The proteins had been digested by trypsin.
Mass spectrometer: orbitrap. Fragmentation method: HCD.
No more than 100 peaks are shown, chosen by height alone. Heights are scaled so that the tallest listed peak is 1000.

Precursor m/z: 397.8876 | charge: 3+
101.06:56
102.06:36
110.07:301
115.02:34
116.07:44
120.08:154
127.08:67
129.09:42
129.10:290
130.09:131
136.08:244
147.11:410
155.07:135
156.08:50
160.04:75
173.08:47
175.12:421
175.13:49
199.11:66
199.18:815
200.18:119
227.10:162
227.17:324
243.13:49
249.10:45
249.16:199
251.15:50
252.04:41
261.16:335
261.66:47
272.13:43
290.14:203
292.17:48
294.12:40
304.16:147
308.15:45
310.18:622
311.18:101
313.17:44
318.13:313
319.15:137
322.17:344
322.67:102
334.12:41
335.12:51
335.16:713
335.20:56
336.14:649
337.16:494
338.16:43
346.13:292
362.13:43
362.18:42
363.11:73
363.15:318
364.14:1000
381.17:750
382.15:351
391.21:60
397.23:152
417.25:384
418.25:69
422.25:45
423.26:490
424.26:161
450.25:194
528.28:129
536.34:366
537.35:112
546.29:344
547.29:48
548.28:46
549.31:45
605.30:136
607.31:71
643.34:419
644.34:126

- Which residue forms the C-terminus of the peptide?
  R (arginine).

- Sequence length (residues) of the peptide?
  The peptide has 10 residues.

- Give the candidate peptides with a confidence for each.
  AQHLVPELER
Match confidence: 99%

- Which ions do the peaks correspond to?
  Imm-E	102.06
Imm-H	110.07
y1	175.12
y2	304.16
y5-H2O²⁺	313.17
b3-H2O	319.15
y5²⁺	322.17
y5²⁺ M+1	322.67
b3	337.16
b3 M+1	338.16
y3	417.25
y3 M+1	418.25
a4	422.25
b4	450.25
y4-H2O	528.28
y4	546.29
y4 M+1	547.29
b5	549.31
y5	643.34
y5 M+1	644.34

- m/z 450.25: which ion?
  That peak, m/z 450.25, is b4: the first 4 residues (AQHL), charge 1+.